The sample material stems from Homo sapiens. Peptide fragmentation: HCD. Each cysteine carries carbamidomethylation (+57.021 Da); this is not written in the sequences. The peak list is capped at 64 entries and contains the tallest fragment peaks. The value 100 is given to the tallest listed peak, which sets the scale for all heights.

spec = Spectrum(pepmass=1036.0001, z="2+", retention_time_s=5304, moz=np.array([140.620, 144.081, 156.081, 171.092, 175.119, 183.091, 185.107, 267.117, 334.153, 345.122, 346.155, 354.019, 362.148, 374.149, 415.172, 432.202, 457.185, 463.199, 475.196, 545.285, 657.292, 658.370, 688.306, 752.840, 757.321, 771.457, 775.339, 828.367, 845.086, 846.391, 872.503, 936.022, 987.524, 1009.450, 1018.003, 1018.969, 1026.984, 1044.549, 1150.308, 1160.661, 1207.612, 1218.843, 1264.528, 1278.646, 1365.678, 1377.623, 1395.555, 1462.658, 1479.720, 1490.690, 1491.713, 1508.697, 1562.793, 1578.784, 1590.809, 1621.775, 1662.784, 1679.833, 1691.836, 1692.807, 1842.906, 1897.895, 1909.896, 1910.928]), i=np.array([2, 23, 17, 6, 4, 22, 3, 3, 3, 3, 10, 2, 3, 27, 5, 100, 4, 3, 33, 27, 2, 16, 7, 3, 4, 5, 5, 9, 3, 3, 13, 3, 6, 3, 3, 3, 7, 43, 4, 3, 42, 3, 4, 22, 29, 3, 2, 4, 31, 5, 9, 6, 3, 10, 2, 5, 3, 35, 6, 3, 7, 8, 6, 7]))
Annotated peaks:
y3: 432.20
y9: 1044.55
y10: 1207.61
y15: 1679.83
b3-18: 475.20
y13: 1479.72
y12: 1365.68
y4: 545.29
b2-18: 374.15
y11: 1278.65
y5: 658.37
y7: 872.50
y14: 1578.78
p-18^2: 1026.98
y16: 1842.91
b5-18: 688.31
y8: 987.52
b13-18: 1508.70
b14-18: 1621.78
b6-18: 775.34
y6: 771.46
y3-17: 415.17
y1: 175.12
b8-18: 1009.45
Potential peptides:
1. [Acetyl]-WYTVNSAYGDTIIIPCR, confident
Modifications: acetylation on the N-terminus
Formula: C94H139N23O28S
Calculated mass: 2069.9881 Da
Precursor error: -1.2 ppm
Organism: Homo sapiens